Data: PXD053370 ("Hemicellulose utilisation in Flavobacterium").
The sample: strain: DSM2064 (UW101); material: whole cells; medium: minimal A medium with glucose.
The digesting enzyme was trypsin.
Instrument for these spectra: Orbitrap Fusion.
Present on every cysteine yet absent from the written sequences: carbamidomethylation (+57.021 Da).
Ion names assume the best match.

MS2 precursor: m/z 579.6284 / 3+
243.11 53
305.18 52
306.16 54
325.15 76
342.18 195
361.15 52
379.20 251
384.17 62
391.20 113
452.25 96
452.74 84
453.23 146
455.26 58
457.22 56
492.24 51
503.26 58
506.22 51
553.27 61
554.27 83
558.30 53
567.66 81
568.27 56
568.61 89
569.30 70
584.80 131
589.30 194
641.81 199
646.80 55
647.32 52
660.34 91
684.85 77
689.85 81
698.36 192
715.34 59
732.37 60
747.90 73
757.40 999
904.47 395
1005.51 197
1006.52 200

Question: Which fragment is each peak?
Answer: 757.40: y7+; 904.47: y8+; 379.20: y7++; 1006.52: y9+ 13C; 641.81: y11++; 1005.51: y9+; 342.18: b3+; 589.30: y5+; 698.36: y12++; 584.80: y10++; 391.20: int(LNY); 452.25: y4+; 660.34: y6+; 452.74: y8++; 554.27: int(PAHFT); 689.85: y12-NH3++; 325.15: b3-NH3+; 569.30: b5+; 732.37: b6+; 715.34: b6-NH3+; 455.26: b4+; 503.26: y9++; 306.16: int(PAH); 243.11: b2+; 305.18: y3+; 492.24: int(LNYT)

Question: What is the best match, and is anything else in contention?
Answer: NQVLNYTFPAHFTGK (0.99)

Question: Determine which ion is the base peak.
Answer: m/z 757.40 is y7+: the last 7 residues (PAHFTGK), charge 1+.

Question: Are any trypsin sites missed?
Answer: None present.